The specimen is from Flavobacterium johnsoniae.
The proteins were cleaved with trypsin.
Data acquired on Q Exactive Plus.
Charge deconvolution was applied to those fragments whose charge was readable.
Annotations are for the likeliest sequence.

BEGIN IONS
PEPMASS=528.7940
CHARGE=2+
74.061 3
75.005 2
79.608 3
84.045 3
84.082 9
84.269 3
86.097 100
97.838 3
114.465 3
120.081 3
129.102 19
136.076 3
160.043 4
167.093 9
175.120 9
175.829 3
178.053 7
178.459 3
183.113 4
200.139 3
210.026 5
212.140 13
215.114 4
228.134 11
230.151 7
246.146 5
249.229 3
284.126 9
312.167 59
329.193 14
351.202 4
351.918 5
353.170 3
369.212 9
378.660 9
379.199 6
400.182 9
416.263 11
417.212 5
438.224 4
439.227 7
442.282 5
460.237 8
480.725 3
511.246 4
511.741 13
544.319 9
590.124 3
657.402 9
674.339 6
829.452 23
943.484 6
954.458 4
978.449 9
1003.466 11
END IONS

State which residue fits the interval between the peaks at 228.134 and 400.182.
The spacing comes out at 172.048. That corresponds to aspartate (D) with carbamidomethylation, residue mass 172.048.

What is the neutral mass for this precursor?
That works out to 1055.573 Da: (m/z − 1.00728) × 2.

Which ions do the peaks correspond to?
175.120 (y1 +R), 416.263 (y4 +GAL), 544.319 (y5 +Q), 657.402 (y6 +L), 829.452 (y7 +D[Carbamidomethyl]), 228.134 (b2 +LN), 400.182 (b3 +D[Carbamidomethyl]), 200.139 (a2), 84.045 (imm(Q-NH3)), 86.097 (imm(L/I))

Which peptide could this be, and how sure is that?
LND[Carbamidomethyl]LQGALR (90%)

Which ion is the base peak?
m/z 86.097 is labelled imm(L/I), which refers to the immonium ion of leucine or isoleucine.

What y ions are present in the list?
y1, y4, y5, y6 and y7.

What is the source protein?
DNA-directed RNA polymerase subunit beta (rpoB, A5FIJ3), residues 1005 to 1013.